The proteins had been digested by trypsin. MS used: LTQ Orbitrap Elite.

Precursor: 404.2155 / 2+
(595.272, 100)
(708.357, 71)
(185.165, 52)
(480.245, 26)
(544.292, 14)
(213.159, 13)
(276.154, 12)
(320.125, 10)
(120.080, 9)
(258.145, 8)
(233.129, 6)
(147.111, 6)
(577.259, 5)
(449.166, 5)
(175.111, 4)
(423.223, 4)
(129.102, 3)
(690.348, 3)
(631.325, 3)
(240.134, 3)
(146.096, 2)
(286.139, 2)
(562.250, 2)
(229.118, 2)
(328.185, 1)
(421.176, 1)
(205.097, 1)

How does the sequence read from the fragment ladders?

Neutral mass 806.416 Da (precursor m/z 404.2155, 2+).

y ladder as read from the C-terminus, with water plus a proton (19.018) as the base:
y1 147.111: +128.093 = K
y2 276.154: +129.043 = possibly E
y3 423.223: +147.069 = F
y4 480.245: +57.022 = G
y5 595.272: +115.027 = D
y6 708.357: +113.085 = L/I
From the last y ion to the intact peptide (MH+): 99.07 = V

For the b series, read from the N-terminus and start from a proton (1.007):
b2 213.159: +212.152 = a gap that could be L/I + V
b3 328.185: +115.026 = D

So far the sequence reads VLDGF{129.043}K, with masses in place of the unread parts. Each L may be isoleucine.

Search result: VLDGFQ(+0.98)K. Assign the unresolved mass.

Gap 129.043 -> Q(+0.98) (129.043)
The whole peptide comes to 806.417 Da, against 806.416 measured.

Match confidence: confident
Peaks accounted for: 120.080 imm(F) | 129.102 y1-H2O | 147.111 y1 | 185.165 a2 | 205.097 internal-GF | 213.159 b2 | 229.118 internal-LD | 258.145 y2-H2O | 276.154 y2 | 286.139 internal-LDG | 320.125 internal-DGF | 328.185 b3 | 423.223 y3 | 449.166 internal-DGFQ(+0.98) | 480.245 y4 | 577.259 y5-H2O | 595.272 y5 | 690.348 y6-H2O | 708.357 y6